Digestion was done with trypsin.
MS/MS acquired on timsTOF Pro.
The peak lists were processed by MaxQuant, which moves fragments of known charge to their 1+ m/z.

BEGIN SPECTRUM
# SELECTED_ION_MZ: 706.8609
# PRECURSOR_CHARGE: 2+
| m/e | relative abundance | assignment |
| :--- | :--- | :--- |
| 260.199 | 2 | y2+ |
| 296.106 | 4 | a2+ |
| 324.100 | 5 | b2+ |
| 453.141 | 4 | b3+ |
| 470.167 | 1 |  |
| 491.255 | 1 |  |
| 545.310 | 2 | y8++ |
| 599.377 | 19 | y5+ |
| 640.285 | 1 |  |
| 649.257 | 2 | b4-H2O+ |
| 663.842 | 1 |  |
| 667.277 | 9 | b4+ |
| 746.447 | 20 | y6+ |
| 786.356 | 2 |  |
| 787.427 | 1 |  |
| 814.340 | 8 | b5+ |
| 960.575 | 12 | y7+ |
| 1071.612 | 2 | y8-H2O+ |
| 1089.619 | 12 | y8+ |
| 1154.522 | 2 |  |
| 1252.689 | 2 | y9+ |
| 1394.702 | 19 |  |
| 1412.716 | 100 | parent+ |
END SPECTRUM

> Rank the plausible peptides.
C(+57.02)YEK(+86.04)FPLELK
Confidence: 90%
Other candidates: none in contention

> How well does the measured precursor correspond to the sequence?
The theoretical m/z is 706.8601, which gives an error of +1.1 ppm.

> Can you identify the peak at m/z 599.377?
m/z: 599.377 | Ion: y5+ | Description: the last 5 residues (PLELK), charge 1+

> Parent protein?
LIM and senescent cell antigen-like-containing domain protein 1 (Lims1, Q99JW4), residues 303 to 312.

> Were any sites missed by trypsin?
There are none.